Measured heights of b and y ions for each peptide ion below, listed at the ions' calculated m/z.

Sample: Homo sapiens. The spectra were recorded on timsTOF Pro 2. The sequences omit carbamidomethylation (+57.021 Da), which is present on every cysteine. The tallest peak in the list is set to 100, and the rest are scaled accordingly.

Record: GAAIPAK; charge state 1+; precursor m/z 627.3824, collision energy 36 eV
(218.150,36) y_2
(313.187,20) b_4
(315.203,100) y_3
(428.287,16) y_4
(481.277,34) b_6

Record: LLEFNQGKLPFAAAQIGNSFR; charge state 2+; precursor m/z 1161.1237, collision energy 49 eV
(503.286,100) b_4
(892.464,39) y_8
(930.504,37) b_8
(1043.588,39) b_9
(1278.659,40) y_12
(1287.710,18) b_11
(1358.747,18) b_12
(1391.743,58) y_13
(1519.838,37) y_14
(1576.859,19) y_15

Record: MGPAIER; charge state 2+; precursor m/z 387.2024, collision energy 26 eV
(286.122,16) b_3
(304.162,30) y_2
(417.246,52) y_3
(488.283,100) y_4
(585.336,70) y_5
(642.357,82) y_6

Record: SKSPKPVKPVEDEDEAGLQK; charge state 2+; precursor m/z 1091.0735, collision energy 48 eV
(303.166,18) b_3
(516.314,97) y_5
(528.314,20) b_5
(645.357,18) y_6
(852.530,40) b_8
(889.426,45) y_8
(1177.694,43) b_11
(1292.721,23) b_12
(1329.617,35) y_12
(1457.712,47) y_13
(1653.833,100) y_15

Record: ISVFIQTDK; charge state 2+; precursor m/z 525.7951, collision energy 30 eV
(262.140,30) y_2
(300.192,28) b_3
(363.187,68) y_3
(447.260,77) b_4
(491.246,59) y_4
(604.330,78) y_5
(751.398,100) y_6
(850.467,44) y_7
(904.477,6) b_8
(937.499,53) y_8